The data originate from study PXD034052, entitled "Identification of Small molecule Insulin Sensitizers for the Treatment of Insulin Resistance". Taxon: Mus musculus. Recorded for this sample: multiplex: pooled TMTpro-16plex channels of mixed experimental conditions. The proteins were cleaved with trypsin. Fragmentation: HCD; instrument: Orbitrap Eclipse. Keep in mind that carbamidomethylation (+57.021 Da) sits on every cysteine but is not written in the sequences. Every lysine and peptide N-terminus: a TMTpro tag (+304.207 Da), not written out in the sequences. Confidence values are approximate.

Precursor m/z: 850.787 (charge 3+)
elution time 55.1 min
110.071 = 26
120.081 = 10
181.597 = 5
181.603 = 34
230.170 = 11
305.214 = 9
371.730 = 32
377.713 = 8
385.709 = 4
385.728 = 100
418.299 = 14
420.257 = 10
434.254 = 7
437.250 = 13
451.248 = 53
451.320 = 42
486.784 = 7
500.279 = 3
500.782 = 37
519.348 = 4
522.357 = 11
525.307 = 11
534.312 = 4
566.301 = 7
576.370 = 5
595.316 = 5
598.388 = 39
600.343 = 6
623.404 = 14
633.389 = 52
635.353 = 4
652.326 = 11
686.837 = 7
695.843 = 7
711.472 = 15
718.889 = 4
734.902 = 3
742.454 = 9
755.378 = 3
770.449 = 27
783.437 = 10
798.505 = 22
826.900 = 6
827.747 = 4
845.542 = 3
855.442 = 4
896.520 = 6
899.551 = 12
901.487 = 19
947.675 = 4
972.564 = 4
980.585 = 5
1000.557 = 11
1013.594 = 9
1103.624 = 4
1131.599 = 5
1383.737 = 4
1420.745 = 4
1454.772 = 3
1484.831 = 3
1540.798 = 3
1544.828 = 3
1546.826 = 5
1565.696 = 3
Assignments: 385.728 (b5²⁺), 451.248 (b6²⁺), 633.389 (b4), 451.320 (y1), 598.388 (y2), 500.782 (b7²⁺), 770.449 (b5), 110.071 (imm H), 798.505 (y4), 901.487 (b6), 711.472 (y3), 418.299 (b1), 899.551 (y5), 1000.557 (b7), 652.326 (b10²⁺), 120.081 (imm F), 1013.594 (y6), 742.454 (a5), 305.214 (cleaved tag), 686.837 (b11-H2O²⁺), 566.301 (b8²⁺), 695.843 (b11²⁺), 1131.599 (b8), 576.370 (b3), 972.564 (a7), 519.348 (b2)
Proposed peptides:
#1 LTGGHMVMGDSFNTSLFK 0.99
Calculated monoisotopic mass: 2549.3267 Da
Cleavages seen: 16 of 17
Protein: Protein transport protein Sec23B (Sec23b, Q9D662)
Peptide ends: one end was not made by the enzyme